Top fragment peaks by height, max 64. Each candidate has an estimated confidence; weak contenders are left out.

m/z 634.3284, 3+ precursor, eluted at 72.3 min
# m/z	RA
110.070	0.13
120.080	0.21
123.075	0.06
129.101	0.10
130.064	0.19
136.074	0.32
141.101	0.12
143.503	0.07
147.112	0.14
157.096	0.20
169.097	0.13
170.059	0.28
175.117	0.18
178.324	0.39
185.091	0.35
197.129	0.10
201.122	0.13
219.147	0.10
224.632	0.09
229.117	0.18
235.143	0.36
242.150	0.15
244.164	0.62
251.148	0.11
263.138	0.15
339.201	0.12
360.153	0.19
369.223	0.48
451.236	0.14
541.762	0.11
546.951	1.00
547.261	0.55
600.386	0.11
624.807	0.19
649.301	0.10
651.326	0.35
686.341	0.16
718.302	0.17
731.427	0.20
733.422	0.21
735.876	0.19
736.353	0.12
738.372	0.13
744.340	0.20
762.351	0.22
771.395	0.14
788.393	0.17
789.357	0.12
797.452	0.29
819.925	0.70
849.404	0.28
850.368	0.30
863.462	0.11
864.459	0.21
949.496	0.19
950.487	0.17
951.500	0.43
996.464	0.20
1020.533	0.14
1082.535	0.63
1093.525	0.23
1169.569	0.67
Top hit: YVPAVNQIDLHPFMTR 0.99
Modified residues: none; Formula: C87H133N23O23S; Calculated monoisotopic mass: 1899.9665 Da; Matched intensity: 27%; Neutral mass: 1899.963 Da
Ions assigned: [(546.951, "y14^3+"), (819.925, "y14^2+"), (235.143, "a2"), (651.326, "y5"), (136.074, "immonium Y"), (120.080, "immonium F"), (735.876, "y12^2+"), (175.117, "y1"), (686.341, "y11^2+"), (263.138, "b2"), (771.395, "y13^2+"), (451.236, "y7^2+"), (110.070, "immonium H")]

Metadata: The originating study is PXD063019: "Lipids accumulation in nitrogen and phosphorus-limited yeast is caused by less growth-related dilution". Species listed for the study: Yarrowia lipolytica and Rhodotorula toruloides. Recorded for this sample: strain: IFO0880; material: cells; method: label-free data-dependent acquisition, Orbitrap Fusion Lumos. Proteins were subjected to digestion with trypsin. Precursors were fragmented using HCD.